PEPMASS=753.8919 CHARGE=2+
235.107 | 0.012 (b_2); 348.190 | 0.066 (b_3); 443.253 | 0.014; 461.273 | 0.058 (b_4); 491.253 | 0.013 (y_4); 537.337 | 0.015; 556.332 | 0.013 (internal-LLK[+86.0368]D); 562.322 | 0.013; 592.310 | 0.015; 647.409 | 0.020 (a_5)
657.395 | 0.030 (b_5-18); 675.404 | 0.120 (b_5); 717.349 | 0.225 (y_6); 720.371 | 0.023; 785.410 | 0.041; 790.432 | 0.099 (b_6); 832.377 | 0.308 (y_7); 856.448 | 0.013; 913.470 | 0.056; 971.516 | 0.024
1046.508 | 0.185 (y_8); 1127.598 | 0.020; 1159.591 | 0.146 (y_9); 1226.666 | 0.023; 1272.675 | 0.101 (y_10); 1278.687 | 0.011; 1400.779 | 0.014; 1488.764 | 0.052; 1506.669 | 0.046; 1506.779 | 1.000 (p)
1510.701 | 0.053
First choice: SFLLK[+86.0368]DPETSQR [high]
Modifications: hydroxyisobutyrylation on K5; Chemical formula: C66H107N17O23; Calculated mass: 1505.7726 Da; Error: -2.2 ppm; Intensity explained: 85%; Bond coverage: 6 of 11; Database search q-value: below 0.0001; Protein match: Serine hydroxymethyltransferase, mitochondrial (Shmt2, Q9CZN7); Observed mass: 1505.769 Da

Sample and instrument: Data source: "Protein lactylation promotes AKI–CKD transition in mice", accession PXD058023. The sample derives from Mus musculus. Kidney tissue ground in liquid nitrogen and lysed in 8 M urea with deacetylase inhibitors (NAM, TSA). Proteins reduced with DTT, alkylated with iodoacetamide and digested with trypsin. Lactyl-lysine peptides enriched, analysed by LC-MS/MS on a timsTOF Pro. Sample details: material: kidney. Proteins were proteolysed with trypsin. MS instrument: timsTOF Pro. Fragment peaks have been charge-reduced to 1+ wherever their charge could be determined.